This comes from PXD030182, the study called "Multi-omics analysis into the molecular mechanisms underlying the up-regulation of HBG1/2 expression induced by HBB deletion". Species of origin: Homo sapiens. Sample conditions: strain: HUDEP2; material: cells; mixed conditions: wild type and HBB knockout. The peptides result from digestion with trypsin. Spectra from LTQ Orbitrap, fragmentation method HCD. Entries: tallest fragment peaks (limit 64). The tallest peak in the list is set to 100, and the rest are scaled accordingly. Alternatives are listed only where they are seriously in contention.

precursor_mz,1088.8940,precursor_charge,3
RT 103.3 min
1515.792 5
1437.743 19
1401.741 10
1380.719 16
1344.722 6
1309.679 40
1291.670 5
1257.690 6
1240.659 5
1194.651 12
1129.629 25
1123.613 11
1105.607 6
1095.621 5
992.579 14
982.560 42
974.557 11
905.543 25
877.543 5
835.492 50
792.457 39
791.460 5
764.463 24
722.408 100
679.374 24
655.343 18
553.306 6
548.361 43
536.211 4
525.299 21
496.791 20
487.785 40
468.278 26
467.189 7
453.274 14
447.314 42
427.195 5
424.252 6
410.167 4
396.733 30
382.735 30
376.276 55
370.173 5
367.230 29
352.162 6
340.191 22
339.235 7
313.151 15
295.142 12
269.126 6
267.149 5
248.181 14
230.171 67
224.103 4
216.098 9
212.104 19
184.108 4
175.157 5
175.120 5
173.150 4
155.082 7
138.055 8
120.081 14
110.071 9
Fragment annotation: 110.071 -> immonium H; 120.081 -> immonium F; 155.082 -> GP internal; 184.108 -> PN-CO internal; 212.104 -> PN internal; 216.098 -> NT internal; 230.171 -> tag ion; 269.126 -> GPN internal; 295.142 -> PNT-H2O internal; 313.151 -> PNT internal; 339.235 -> a1; 340.191 -> b5 2+; 367.230 -> b1; 370.173 -> GPNT internal; 376.276 -> y1; 396.733 -> b6 2+; 427.195 -> PNTN internal; 447.314 -> y2; 453.274 -> b7 2+; 468.278 -> b2; 487.785 -> b8-H2O 2+; 496.791 -> b8 2+; 525.299 -> b3; 548.361 -> y3; 553.306 -> b9-H2O 2+; 655.343 -> b11 2+; 679.374 -> b5; 722.408 -> y4; 764.463 -> a6; 792.457 -> b6; 835.492 -> y5; 877.543 -> a7; 905.543 -> b7; 974.557 -> b8-H2O; 982.560 -> y6; 992.579 -> b8; 1095.621 -> a9; 1105.607 -> b9-H2O; 1123.613 -> b9; 1129.629 -> y7; 1194.651 -> b10; 1240.659 -> y8-NH3; 1257.690 -> y8; 1291.670 -> b11-H2O; 1309.679 -> b11; 1344.722 -> y9; 1380.719 -> b12; 1401.741 -> y10; 1437.743 -> b13; 1515.792 -> y11
Peptide: [+229.1629]-HTGPGILSMAN[+0.9840]AGPNTNGSQFFIC[+71.0371]TAK[+229.1629]
Probability: 0.90
Protein: Peptidyl-prolyl cis-trans isomerase A (PPIA, P62937)
Protein's organism: Homo sapiens
Measured neutral mass: 3263.660 Da